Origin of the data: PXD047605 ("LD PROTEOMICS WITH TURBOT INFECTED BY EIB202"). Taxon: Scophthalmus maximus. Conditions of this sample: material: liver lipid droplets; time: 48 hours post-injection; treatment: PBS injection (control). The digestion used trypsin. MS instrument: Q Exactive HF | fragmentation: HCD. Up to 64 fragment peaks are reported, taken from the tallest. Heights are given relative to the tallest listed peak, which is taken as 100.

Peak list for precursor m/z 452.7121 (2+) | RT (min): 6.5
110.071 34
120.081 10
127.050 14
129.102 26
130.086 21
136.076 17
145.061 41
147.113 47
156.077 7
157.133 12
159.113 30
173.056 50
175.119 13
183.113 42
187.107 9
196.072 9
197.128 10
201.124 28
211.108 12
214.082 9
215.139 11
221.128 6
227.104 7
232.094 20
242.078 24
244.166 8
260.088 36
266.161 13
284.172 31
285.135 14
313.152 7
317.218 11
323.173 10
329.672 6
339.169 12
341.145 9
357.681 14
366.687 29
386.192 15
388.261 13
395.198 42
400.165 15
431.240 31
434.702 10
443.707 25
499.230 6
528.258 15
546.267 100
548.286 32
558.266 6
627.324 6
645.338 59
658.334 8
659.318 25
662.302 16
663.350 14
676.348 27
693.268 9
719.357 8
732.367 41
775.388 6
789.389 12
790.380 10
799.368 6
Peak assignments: 147.113 = y1 | 284.172 = y2 | 431.240 = y3 | 546.267 = y4 | 645.338 = y5 | 323.173 = y5(2+) | 732.367 = y6 | 366.687 = y6(2+) | 789.389 = y7 | 395.198 = y7(2+) | 173.056 = b2 | 260.088 = b3 | 129.102 = y1-18 | 130.086 = y1-17 | 266.161 = y2-18 | 528.258 = y4-18 | 627.324 = y5-18 | 357.681 = y6-18(2+) | 386.192 = y7-18(2+) | 242.078 = b3-18 | 341.145 = b4-18 | 145.061 = a2 | 232.094 = a3 | 443.707 = precursor-18(2+) | 159.113 = int SV-28 | 187.107 = int SV | 285.135 = int FH | 499.230 = int VDFH | 110.071 = Imm-H | 120.081 = Imm-F
Ranking:
- DGSVDFHK (almost certain, 99%)
Modified residues: none
Molecular formula: C39H57N11O14
Theoretical neutral mass: 903.4086 Da
Matched intensity: 65%
Cleavages seen: 7 of 7
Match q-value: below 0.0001
Order taken from the database: none